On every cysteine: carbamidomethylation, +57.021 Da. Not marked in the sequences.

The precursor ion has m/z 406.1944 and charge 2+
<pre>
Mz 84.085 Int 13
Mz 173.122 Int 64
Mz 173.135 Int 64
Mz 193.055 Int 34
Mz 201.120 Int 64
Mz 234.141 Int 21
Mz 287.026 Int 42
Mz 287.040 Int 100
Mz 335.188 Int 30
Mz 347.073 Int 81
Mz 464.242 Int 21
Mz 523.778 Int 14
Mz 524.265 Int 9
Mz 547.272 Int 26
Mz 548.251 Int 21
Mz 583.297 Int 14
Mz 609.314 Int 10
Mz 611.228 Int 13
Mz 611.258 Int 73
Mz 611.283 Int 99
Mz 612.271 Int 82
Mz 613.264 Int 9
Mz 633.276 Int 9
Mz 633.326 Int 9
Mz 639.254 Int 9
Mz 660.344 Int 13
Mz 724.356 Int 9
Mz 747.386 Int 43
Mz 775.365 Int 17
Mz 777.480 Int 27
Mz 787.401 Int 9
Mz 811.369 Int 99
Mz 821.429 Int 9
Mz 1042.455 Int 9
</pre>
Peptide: SLM(ox)ETSK
Estimated confidence: good, 90%
Alternatives: none close
Mods: oxidation on M3; Elemental formula: C32H58N8O14S; Precursor mass error: -6.2 ppm; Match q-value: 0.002; Residues the ladder does not order: S6-K7
Fragment matches:
234.141 y2
335.188 y3
464.242 y4
611.258 y5
724.356 y6
201.120 b2
660.344 y6-CH4SO

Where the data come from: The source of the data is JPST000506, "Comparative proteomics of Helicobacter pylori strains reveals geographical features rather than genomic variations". The sample: organism: Helicobacter pylori. Protease: trypsin.